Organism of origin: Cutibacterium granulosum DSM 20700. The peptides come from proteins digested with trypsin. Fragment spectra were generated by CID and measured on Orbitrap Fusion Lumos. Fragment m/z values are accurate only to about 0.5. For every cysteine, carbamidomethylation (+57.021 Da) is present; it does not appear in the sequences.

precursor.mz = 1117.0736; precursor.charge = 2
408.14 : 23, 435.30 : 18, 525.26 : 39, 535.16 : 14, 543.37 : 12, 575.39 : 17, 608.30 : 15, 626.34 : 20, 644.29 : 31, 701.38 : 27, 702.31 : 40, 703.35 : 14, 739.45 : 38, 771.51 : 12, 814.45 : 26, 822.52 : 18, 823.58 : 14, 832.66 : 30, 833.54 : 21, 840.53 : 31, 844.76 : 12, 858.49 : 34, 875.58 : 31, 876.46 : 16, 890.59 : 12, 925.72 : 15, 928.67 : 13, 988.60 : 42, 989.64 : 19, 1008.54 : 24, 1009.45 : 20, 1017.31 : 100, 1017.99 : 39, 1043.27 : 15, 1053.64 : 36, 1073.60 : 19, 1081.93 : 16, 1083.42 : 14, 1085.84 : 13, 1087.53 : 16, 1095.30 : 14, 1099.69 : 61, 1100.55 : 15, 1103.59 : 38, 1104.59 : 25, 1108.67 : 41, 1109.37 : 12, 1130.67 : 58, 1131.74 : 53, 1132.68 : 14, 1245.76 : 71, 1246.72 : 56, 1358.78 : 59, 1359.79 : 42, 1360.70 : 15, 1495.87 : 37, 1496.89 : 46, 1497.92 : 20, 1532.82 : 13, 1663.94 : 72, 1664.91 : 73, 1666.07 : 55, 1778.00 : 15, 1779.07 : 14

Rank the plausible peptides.
1. SLPSANPAHLDTTNLHELFR [0.99]

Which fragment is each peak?
435.30	y3+
701.38	y5+
814.45	y6+
928.67	y7+
1130.67	y9+
1245.76	y10+
1358.78	y11+
1495.87	y12+
1663.94	y14+
832.66	y14++
1778.00	y15+
1017.31	y18++
1073.60	y19++
875.58	b9+
988.60	b10+
1103.59	b11+
1532.82	b15+
858.49	b9-NH3+
876.46	b9+ iso1
989.64	b10+ iso1
1104.59	b11+ iso1
1131.74	y9+ iso1
1246.72	y10+ iso1
1359.79	y11+ iso1
1664.91	y14+ iso1
1779.07	y15+ iso1

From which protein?
Succinyl-diaminopimelate desuccinylase (H641_07572, U1GFT1), residues 2 to 21.

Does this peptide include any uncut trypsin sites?
The peptide contains none.

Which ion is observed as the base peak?
Identity of m/z 1017.31: y18++ - the last 18 residues (PSANPAHLDTTNLHELFR), charge 2+.

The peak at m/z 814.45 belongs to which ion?
The peak at m/z 814.45 comes from y6+, that is, the last 6 residues (LHELFR), charge 1+.